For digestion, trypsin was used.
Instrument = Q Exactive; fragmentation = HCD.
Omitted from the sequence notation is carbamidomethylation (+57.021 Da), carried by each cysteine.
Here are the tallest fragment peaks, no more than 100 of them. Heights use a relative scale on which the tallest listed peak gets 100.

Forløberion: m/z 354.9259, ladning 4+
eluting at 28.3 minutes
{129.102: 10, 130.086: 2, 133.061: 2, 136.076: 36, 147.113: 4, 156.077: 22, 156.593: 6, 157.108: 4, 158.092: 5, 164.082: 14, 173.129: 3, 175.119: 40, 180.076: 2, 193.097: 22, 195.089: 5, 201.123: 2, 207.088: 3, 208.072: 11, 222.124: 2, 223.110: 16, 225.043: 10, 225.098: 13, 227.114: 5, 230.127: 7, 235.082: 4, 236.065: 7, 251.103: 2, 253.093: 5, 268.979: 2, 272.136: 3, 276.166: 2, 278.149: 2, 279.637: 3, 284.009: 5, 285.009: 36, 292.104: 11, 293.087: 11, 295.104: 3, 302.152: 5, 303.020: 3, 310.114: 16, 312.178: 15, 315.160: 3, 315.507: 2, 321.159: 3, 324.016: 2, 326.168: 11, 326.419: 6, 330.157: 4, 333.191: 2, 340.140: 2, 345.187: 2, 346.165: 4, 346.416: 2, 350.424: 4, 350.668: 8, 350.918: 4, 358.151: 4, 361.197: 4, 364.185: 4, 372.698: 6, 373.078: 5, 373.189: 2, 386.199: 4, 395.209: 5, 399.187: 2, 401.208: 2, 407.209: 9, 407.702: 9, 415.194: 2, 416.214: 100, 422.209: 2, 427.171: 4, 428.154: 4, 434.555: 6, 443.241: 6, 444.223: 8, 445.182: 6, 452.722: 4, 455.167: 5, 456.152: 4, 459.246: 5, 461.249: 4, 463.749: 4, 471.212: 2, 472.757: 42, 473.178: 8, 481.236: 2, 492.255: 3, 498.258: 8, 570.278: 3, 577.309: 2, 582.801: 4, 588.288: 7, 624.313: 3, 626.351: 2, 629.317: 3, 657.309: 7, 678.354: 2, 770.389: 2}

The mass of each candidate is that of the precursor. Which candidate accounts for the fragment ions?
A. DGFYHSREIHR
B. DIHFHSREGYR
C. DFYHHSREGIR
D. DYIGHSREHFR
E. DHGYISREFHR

Selected: E, DHGYISREFHR. Matching b and y ions: 4 for A, 5 for B, 3 for C, 8 for D and 15 for E.

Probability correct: 0.99
Interpreted peaks: 416.214 (y6++), 472.757 (y7++), 175.119 (y1), 136.076 (imm(Y)), 310.114 (b3), 312.178 (y2), 225.098 (a2), 292.104 (b3-H2O), 326.168 (y10++++), 407.702 (y6-NH3++), 407.209 (y6-H2O++), 473.178 (b4), 350.668 (precursor-NH3++++), 230.127 (y3++), 588.288 (y4), 372.698 (y5++), 445.182 (a4), 156.593 (y2++), 326.419 (y10++++ isotope), 434.555 (y10+++), 253.093 (b2), 158.092 (y1-NH3), 459.246 (y3), 455.167 (b4-H2O), 195.089 (int HG), 235.082 (b2-H2O), 463.749 (y7-H2O++), 350.424 (precursor-H2O++++), 358.151 (int HGY), 157.108 (y1-H2O), 582.801 (y9++), 364.185 (y5-NH3++), 350.918 (precursor-NH3++++ isotope), 173.129 (int IS-CO), 570.278 (y4-H2O), 201.123 (int IS), 315.507 (y7+++), 471.212 (b8-NH3++)